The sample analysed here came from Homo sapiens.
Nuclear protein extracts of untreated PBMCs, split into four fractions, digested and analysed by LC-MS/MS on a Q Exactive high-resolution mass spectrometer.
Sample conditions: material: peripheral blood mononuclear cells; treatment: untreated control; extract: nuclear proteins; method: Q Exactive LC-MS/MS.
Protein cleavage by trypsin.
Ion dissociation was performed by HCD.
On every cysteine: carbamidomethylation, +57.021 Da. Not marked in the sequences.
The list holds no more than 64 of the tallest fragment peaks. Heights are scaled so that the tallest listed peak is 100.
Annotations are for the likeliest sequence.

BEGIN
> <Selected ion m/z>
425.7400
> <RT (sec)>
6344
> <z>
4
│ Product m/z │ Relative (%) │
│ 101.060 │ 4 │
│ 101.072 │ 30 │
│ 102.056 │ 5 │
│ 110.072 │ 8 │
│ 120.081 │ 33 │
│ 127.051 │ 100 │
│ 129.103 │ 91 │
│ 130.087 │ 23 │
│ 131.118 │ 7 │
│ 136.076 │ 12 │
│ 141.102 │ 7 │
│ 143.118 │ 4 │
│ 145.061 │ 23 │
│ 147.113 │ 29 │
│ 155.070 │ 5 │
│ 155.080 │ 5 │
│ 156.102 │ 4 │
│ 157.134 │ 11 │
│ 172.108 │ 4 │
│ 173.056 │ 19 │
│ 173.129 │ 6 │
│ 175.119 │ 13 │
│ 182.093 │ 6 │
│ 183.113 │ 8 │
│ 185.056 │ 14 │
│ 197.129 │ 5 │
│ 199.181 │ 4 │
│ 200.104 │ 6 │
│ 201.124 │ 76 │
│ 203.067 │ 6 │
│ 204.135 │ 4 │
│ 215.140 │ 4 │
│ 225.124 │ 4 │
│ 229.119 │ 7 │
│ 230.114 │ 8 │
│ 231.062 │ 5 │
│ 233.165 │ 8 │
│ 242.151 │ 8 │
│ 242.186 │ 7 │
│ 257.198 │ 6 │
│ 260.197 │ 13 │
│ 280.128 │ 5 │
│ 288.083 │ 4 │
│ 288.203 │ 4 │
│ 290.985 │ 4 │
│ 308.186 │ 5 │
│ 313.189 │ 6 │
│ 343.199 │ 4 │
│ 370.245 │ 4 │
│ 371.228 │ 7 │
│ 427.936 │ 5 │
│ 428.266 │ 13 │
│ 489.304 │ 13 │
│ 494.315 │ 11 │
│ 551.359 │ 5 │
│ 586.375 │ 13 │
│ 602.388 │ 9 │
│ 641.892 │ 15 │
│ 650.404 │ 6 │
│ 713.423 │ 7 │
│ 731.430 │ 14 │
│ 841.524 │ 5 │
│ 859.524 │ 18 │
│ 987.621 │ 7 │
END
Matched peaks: 101.072 = Imm-Q, 102.056 = Imm-E, 129.103 = y1-H2O, 130.087 = y1-NH3, 145.061 = a2, 147.113 = y1, 173.056 = b2, 242.186 = y2-H2O, 260.197 = y2, 288.083 = b3, 370.245 = y3-H2O, 371.228 = y3-NH3, 489.304 = y4, 602.388 = y5, 713.423 = y6-H2O, 731.430 = y6
Suggested sequence: GDDLQAIKQELTQIK
Probability correct: 90%
Runners-up: -
PTMs: none | Theoretical neutral mass: 1698.9152 Da | Mass error: +9.2 ppm | Matched intensity: 36% | Backbone bonds with an ion: 7 of 14 | Precursor neutral mass: 1698.931 Da